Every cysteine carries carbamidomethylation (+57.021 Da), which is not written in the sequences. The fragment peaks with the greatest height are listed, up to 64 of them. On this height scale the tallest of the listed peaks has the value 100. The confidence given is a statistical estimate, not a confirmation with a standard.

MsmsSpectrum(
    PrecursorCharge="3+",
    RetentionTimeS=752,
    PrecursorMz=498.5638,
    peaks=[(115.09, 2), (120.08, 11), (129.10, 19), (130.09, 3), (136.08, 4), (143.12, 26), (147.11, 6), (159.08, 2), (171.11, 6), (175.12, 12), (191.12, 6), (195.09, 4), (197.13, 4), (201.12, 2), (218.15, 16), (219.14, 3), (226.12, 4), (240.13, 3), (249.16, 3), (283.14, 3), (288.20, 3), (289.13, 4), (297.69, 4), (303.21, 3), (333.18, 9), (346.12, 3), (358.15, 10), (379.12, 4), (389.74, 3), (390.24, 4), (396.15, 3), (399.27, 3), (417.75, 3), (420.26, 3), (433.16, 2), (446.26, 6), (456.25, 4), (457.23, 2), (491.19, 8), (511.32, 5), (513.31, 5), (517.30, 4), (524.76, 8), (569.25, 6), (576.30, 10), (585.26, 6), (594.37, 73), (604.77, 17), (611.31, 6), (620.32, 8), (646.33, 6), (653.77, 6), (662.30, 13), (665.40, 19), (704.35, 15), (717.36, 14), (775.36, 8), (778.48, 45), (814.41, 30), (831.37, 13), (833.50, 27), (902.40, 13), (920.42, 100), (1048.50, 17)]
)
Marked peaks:
ion	m/z
y1	147.11
y2	218.15
y3	333.18
y4	446.26
y6	704.35
y8	920.42
y9	1048.50
y9²⁺	524.76
y10²⁺	604.77
y11²⁺	662.30
b2	171.11
y1-H2O	129.10
y1-NH3	130.09
y2-NH3	201.12
y8-H2O	902.40
y11-NH3²⁺	653.77
a2	143.12
internal-SEE	346.12
internal-DCKS	491.19
Leading candidate: GLDCKSEEELDAK
Assignment confidence: very high
Alternatives: n/a
Monoisotopic mass: 1492.6715 Da; Matched intensity: 42%; Cleavages seen: 9 of 12; Neutral mass: 1492.670 Da

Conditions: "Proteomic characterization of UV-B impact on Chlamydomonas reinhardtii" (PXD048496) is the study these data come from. Sample source (organism): Chlamydomonas reinhardtii. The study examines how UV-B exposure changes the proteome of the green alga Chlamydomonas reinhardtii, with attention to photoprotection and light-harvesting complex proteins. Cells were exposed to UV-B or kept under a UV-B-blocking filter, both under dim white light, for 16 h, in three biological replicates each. The sample: material: cells, membrane-enriched pellet; treatment: UV-B; time: 16 h; medium: High Salt Medium. Proteins were subjected to digestion with trypsin. Acquisition instrument: Q Exactive HF.